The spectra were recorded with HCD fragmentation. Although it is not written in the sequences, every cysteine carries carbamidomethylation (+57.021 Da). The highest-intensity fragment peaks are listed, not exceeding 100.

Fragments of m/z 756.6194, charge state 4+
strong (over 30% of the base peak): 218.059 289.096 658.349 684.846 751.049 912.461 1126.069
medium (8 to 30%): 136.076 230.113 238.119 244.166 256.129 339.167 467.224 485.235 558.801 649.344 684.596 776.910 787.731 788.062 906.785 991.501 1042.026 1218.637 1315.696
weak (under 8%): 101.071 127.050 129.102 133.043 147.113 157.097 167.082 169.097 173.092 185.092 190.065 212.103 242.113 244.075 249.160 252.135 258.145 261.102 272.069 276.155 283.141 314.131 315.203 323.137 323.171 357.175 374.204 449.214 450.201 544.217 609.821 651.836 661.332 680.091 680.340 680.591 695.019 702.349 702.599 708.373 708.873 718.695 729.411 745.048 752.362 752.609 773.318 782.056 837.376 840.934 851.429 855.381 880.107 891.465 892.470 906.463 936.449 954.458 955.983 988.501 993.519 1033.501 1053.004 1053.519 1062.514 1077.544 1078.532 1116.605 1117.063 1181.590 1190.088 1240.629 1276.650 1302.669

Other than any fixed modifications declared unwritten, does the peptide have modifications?
Modifications to report: none.

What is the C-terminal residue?
K, that is, lysine.

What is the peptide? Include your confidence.
1) CGAPSATQPATAETQHIADQVRSQLEEK: 0.99

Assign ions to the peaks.
289.10 [b3] | 1126.07 [y20++] | 218.06 [b2] | 684.85 [y25++++ isotope] | 751.05 [y20+++] | 912.46 [y25+++] | 684.60 [y25++++] | 485.24 [internal-PSATQ] | 1042.03 [y18++] | 991.50 [y17++] | 776.91 [y13++] | 256.13 [internal-APS] | 230.11 [internal-TQ] | 238.12 [internal-APS-H2O] | 558.80 [y9++] | 1117.06 [y20-H2O++] | 544.22 [b6] | 276.16 [y2] | 1077.54 [y19++] | 1181.59 [y21-NH3++] | 891.47 [y15++] | 101.07 [imm(Q)] | 955.98 [y16++] | 185.09 [internal-PS] | 147.11 [y1] | 1302.67 [y11] | 702.60 [y26++++ isotope] | 261.10 [a3] | 129.10 [y1-H2O] | 357.18 [internal-PSAT] | 1240.63 [y22++] | 212.10 [internal-TQ-H2O] | 169.10 [internal-AP] | 651.84 [y11++] | 1116.61 [y9] | 773.32 [b8] | 133.04 [a1] | 661.33 [y17+++] | 157.10 [internal-PS-CO] | 190.07 [a2] | 702.35 [y26++++] | 167.08 [internal-PS-H2O] | 695.02 [y18+++] | 708.87 [y12++ isotope] | 1190.09 [y21++] | 708.37 [y12++] | 258.15 [y2-H2O] | 718.70 [y19+++] | 173.09 [internal-AT] | 752.61 [parent-NH3++++ isotope] | 880.11 [y24+++] | 752.36 [parent-NH3++++] | 1033.50 [y18-NH3++] | 840.93 [y14++]
Looks chimeric with: LYTEGYQVPPGATYTAIEAPK (3+), giving 244.17 [y2] | 315.20 [y3] | 729.41 [y7] | 954.46 [b8] | 993.52 [y9] | 1218.64 [y12] | 1315.70 [y13]